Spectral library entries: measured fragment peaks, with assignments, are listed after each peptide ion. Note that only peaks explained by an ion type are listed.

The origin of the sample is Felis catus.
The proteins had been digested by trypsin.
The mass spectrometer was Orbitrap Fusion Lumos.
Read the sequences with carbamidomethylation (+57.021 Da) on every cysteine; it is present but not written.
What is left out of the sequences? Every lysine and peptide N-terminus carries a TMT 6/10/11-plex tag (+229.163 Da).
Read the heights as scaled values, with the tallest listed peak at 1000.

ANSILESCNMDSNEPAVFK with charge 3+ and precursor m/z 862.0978
Masse 790.50, Int. 1000 y5
Masse 523.34, Int. 641 y2
Masse 857.49, Int. 618 b6
Masse 230.17, Int. 549 intact tag
Masse 615.37, Int. 501 b4
Masse 728.45, Int. 469 b5
Masse 376.28, Int. 385 y1
Masse 502.28, Int. 271 b3
Masse 587.37, Int. 245 a4
Masse 622.41, Int. 240 y3
Masse 944.53, Int. 214 b7
Masse 693.45, Int. 175 y4
Masse 169.10, Int. 145 int(PA)
Masse 1218.60, Int. 107 b9
Masse 120.08, Int. 102 imm. F
Masse 102.05, Int. 79 imm. E
Match confidence: 0.99

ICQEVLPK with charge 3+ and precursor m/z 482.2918
Masse 473.33, Int. 1000 y2
Masse 760.39, Int. 678 b4
Masse 376.28, Int. 470 y1
Masse 230.17, Int. 269 intact tag
Masse 859.45, Int. 256 b5
Masse 631.34, Int. 209 b3
Masse 503.28, Int. 203 b2
Masse 237.17, Int. 178 y2++
Masse 343.25, Int. 151 b1
Masse 732.39, Int. 109 a4
Masse 586.41, Int. 91 y3
Masse 831.46, Int. 81 a5
Masse 102.05, Int. 66 imm. E
Match confidence: 0.99

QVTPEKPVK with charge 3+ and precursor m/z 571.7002
Masse 230.17, Int. 1000 intact tag
Masse 578.38, Int. 527 y6++
Masse 376.28, Int. 500 y1
Masse 358.23, Int. 360 b1
Masse 678.43, Int. 285 y8++
Masse 465.33, Int. 250 y4++
Masse 558.35, Int. 247 b3
Masse 628.90, Int. 228 y7++
Masse 457.30, Int. 156 b2
Masse 330.23, Int. 136 a1
Masse 1155.75, Int. 131 y6
Masse 565.69, Int. 127 precursor-H2O+++
Masse 784.44, Int. 115 b5
Match confidence: 0.95